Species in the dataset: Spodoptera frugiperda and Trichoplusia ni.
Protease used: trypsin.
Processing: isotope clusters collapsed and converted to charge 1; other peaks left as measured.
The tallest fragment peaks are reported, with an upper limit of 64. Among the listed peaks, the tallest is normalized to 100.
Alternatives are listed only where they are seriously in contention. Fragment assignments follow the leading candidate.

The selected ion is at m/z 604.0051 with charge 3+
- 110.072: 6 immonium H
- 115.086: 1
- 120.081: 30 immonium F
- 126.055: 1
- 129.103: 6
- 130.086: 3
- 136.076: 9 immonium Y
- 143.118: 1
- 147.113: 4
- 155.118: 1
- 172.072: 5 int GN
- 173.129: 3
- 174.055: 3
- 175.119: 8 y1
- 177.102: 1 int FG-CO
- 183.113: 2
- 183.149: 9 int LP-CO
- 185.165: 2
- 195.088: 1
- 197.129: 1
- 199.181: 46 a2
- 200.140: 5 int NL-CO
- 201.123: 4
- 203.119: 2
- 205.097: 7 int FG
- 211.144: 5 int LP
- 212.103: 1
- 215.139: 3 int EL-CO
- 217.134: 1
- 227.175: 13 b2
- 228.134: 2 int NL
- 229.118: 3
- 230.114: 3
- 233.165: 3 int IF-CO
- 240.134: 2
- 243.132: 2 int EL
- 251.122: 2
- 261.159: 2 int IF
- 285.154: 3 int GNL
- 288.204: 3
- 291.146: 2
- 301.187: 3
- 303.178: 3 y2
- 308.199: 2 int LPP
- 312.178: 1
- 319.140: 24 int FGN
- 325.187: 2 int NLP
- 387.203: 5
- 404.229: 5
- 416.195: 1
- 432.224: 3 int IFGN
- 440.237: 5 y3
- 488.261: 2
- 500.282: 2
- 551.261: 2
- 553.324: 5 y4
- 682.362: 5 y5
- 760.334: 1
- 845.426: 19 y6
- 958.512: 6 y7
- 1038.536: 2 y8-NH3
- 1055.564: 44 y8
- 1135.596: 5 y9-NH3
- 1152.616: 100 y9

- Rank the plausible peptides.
  IIFGNLPPIYELHQR
Posterior probability: 99%